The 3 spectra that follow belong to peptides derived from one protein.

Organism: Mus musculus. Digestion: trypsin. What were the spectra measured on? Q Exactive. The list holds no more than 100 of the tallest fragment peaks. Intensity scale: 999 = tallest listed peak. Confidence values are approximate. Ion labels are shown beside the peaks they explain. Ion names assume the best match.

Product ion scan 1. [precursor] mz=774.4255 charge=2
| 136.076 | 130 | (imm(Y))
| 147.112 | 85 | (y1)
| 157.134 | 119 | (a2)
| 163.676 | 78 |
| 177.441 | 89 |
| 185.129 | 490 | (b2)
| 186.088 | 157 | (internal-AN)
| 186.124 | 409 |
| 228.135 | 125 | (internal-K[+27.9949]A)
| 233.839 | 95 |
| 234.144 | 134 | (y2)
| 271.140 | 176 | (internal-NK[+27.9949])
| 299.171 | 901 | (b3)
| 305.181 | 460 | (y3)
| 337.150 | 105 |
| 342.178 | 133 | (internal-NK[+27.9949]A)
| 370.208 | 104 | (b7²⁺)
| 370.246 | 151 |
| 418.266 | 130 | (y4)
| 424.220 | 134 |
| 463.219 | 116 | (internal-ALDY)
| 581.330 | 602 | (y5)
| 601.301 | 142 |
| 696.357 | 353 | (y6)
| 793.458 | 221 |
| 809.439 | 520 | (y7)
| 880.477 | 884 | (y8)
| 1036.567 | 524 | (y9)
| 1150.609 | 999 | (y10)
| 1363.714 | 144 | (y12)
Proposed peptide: IANVNK[+27.9949]ALDYIASK
Confidence: 0.90
Could also be: none close

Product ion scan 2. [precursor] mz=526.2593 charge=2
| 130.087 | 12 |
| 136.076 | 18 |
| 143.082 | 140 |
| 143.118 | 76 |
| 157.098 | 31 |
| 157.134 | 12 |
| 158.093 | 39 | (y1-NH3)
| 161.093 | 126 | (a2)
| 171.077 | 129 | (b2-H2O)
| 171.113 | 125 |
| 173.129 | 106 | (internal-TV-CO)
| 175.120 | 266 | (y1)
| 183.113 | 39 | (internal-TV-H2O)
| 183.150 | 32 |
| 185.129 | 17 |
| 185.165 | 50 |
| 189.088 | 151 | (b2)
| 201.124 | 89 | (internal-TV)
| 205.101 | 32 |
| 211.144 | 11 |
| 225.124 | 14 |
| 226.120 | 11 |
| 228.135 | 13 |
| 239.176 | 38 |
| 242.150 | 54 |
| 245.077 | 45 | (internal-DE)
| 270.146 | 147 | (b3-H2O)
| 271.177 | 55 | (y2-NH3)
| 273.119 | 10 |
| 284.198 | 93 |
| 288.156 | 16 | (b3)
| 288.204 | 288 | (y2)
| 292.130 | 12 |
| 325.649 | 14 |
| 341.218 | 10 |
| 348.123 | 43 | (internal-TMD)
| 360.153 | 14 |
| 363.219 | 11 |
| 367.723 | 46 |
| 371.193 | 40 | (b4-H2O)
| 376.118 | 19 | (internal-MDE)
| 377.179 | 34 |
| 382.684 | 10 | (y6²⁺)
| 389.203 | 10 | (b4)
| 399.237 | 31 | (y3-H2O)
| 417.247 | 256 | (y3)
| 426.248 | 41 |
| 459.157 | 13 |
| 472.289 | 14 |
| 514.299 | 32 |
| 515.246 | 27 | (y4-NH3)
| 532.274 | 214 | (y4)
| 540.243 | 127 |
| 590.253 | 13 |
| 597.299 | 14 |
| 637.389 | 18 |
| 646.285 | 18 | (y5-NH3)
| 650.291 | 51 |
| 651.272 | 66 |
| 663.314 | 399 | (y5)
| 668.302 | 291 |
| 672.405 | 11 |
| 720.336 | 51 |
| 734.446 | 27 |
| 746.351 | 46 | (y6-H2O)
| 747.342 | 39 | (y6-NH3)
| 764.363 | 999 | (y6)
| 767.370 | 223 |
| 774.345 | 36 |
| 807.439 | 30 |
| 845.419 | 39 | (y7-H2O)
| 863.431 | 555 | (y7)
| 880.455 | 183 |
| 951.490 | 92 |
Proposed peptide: STVTMDELR
Confidence: 0.99
Could also be: none close

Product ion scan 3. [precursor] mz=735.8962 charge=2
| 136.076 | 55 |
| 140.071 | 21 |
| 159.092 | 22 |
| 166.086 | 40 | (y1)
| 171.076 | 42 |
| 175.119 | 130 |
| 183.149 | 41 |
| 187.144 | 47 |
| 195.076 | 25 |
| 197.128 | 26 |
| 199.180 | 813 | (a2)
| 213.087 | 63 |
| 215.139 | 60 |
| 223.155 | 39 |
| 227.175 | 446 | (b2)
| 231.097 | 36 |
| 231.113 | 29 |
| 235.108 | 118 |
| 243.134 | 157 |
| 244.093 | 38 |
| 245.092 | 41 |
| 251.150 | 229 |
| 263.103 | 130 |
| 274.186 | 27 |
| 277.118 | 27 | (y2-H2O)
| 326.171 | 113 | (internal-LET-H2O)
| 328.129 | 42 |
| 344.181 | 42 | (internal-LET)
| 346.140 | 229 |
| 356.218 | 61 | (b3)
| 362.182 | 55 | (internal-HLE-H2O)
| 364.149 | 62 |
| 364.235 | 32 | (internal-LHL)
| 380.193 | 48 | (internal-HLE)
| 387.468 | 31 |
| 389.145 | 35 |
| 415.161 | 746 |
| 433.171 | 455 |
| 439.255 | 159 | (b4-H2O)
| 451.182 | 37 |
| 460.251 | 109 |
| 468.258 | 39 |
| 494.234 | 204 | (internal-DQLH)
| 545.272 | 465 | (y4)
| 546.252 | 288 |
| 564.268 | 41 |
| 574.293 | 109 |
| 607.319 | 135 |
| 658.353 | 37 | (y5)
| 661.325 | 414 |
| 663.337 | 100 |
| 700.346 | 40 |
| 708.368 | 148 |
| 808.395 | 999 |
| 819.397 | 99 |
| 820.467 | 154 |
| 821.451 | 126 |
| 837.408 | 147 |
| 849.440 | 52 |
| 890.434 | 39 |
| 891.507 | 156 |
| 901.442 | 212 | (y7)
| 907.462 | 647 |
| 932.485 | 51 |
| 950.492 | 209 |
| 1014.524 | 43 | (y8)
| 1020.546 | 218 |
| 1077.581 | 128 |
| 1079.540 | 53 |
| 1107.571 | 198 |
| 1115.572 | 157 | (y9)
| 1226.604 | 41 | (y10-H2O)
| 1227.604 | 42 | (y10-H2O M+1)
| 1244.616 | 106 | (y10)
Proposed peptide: LLETIDQLHLEF
Confidence: 0.99
Could also be: none close

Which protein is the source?
Alpha-actinin-2 (Actn2, Q9JI91).

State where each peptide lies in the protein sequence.
IANVNKALDYIASK (97-110), LLETIDQLHLEF (510-521), STVTMDELR (600-608).

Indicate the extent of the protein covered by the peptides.
They cover 4% of the protein, 35 of its 894 residues.